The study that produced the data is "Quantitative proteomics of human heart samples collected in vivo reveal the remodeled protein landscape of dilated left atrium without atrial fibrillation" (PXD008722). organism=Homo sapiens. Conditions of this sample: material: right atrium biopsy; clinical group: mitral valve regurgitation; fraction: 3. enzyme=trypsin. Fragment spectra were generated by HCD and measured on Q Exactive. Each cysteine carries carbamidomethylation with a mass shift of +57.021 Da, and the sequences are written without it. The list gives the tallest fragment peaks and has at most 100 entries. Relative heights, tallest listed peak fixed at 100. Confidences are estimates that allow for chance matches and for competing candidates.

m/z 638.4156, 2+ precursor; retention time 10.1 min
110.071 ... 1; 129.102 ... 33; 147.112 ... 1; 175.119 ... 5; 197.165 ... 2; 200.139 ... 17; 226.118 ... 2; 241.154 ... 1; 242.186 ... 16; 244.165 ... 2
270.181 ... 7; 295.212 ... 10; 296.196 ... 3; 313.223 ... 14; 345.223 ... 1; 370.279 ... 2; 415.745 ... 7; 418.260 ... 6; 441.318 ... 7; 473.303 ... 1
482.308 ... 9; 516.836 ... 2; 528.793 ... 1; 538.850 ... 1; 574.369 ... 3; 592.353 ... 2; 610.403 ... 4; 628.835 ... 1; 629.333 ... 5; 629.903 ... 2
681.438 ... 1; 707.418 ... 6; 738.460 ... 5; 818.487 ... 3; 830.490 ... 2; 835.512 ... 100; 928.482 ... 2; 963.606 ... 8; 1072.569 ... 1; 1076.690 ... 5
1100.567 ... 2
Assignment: AKLKPGAPLRPK
Match probability: 99%
PTMs: none; Formula: C59H106N18O13; Monoisotopic mass: 1274.8187 Da; Precursor mass error: -1.6 ppm; Share of listed intensity explained: 83%; Backbone bonds with an ion: 8 of 11; Organism: Homo sapiens; Measured neutral mass: 1274.817 Da
Assigned peaks: 147.112: y1; 244.165: y2; 610.403: y5; 681.438: y6; 738.460: y7; 835.512: y8; 418.260: y8 2+; 963.606: y9; 482.308: y9 2+; 1076.690: y10; 538.850: y10 2+; 200.139: b2; 313.223: b3; 441.318: b4; 516.836: b10 2+; 129.102: y1-H2O; 818.487: y8-NH3; 295.212: b3-H2O; 296.196: b3-NH3; 629.903: p-NH3 2+; 226.118: internal PGA; 242.186: internal KL; 370.279: internal KLK; 592.353: internal PGAPLR